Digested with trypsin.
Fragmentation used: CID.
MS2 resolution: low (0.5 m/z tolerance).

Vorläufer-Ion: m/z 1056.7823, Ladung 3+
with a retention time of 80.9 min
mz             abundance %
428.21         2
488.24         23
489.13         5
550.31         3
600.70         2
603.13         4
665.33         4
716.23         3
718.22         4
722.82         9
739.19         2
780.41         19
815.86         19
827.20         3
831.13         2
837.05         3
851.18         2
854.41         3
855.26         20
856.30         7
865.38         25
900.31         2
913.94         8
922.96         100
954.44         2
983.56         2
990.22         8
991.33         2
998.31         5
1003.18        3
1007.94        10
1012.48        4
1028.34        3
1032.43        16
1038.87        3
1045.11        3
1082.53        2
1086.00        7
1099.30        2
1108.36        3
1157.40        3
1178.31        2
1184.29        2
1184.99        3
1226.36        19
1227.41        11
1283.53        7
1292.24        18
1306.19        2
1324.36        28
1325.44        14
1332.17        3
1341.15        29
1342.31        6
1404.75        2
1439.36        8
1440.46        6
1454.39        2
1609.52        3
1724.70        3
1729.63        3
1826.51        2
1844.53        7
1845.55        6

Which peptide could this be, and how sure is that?
(+229.16)-QSC(+57.02)LHPFTEDDAVDPNDS(+79.97)DIDPESR
ID confidence: 99%

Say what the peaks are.
922.96 (b14²⁺) | 1341.15 (b21²⁺) | 1324.36 (y11) | 865.38 (b13²⁺) | 488.24 (y4) | 855.26 (b5) | 780.41 (b11²⁺) | 1226.36 (y11-H3PO4 or y21²⁺) | 815.86 (b12²⁺) | 1292.24 (b21-H3PO4²⁺) | 1325.44 (y11 13C) | 722.82 (b10²⁺) | 913.94 (b14-H2O²⁺) | 1439.36 (y12) | 1844.53 (b14) | 1086.00 (b17²⁺) | 1283.53 (b20²⁺) | 856.30 (b5 13C) | 1845.55 (b14 13C) | 998.31 (y8) | 489.13 (y4 13C) | 665.33 (b9²⁺) | 718.22 (b4) | 603.13 (y5) | 550.31 (b7²⁺) | 1609.52 (y14) | 1724.70 (y15) | 716.23 (y6) | 1028.34 (b16²⁺) | 1157.40 (y20²⁺) | 1108.36 (y20-H3PO4²⁺) | 1729.63 (b13) | 1099.30 (b7) | 600.70 (b8²⁺) | 831.13 (y7) | 900.31 (y8-H3PO4)

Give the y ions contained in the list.
y4, y5, y6, y7, y8, y11, y12, y14, y15 and y20.

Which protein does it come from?
Phospholipid-transporting ATPase ABCA1 (Abca1, P41233), residues 1279 to 1303.